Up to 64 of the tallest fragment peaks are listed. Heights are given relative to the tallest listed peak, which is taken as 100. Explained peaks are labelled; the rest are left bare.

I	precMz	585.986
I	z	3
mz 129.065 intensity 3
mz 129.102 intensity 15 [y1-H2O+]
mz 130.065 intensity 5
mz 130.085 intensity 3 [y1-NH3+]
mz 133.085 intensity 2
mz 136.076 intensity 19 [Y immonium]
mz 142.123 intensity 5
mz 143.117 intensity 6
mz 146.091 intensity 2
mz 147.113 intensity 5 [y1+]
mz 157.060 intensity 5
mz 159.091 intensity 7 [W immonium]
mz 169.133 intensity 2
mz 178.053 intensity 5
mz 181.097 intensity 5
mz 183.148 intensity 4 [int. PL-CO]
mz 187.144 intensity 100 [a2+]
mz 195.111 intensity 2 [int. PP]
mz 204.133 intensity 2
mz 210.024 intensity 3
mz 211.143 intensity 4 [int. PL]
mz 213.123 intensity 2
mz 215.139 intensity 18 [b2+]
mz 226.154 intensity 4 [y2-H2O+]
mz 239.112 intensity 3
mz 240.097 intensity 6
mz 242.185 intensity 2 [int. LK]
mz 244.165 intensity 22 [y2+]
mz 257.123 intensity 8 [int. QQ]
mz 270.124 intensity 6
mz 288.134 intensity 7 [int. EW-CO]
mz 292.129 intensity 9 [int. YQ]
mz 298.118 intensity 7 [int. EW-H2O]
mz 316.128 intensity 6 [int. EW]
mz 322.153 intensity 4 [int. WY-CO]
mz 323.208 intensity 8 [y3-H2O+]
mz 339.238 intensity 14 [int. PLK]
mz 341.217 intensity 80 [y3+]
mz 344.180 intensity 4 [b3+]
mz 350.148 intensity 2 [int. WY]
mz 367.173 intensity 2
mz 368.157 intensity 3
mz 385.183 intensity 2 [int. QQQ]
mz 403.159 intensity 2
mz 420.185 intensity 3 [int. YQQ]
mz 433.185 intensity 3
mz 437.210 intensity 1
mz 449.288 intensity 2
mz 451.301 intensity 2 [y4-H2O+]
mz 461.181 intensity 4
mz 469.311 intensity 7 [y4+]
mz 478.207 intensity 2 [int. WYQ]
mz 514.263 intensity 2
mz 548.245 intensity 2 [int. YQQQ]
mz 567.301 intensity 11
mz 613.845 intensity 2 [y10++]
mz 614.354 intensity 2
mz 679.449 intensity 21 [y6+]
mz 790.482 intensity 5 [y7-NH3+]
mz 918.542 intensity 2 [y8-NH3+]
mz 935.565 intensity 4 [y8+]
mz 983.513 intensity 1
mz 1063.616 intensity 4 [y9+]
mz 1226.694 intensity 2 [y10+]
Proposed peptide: TIEWYQQQPLKPPK
Chance of being right: 0.99
Modifications: none
Chemical formula: C83H126N20O22
Bond coverage: 10 of 13
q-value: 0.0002
Peptide ends: one end was not made by the enzyme

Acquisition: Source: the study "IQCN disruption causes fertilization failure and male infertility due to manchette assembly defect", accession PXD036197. The sample material stems from Mus musculus. Sample details: strain: C57BL/6J; material: testis; time: 8 weeks of age; extract: calmodulin immunoprecipitation eluate. The peptides result from digestion with trypsin. Which instrument? Q Exactive HF. Processing: isotope clusters collapsed and converted to charge 1; other peaks left as measured.